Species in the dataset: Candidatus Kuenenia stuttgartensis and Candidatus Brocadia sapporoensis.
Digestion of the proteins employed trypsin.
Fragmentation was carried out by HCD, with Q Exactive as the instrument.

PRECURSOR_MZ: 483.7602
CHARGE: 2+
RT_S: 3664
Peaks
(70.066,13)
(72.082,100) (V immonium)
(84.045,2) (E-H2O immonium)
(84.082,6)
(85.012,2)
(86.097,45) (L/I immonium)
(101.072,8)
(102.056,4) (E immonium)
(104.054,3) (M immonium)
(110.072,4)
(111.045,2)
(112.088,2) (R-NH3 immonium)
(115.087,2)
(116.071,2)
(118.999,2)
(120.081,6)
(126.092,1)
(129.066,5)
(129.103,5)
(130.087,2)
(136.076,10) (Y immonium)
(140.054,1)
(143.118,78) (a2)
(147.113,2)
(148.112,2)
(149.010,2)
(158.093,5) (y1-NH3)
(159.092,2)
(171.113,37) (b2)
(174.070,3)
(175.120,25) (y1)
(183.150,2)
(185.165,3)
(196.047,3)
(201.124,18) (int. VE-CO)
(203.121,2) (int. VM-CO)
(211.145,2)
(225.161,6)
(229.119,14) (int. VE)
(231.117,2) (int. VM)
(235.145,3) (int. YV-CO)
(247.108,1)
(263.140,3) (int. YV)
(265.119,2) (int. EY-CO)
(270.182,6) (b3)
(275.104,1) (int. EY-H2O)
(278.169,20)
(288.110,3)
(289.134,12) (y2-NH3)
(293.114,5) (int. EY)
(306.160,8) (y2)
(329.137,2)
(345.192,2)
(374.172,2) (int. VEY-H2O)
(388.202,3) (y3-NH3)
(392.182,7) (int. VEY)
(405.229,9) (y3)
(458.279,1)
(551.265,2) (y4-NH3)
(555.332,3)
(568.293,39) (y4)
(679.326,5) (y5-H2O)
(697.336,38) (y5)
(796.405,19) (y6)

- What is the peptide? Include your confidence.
  GLVEYVMR [very strong]

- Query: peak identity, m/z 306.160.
  That peak, m/z 306.160, is y2: the last 2 residues (MR), charge 1+.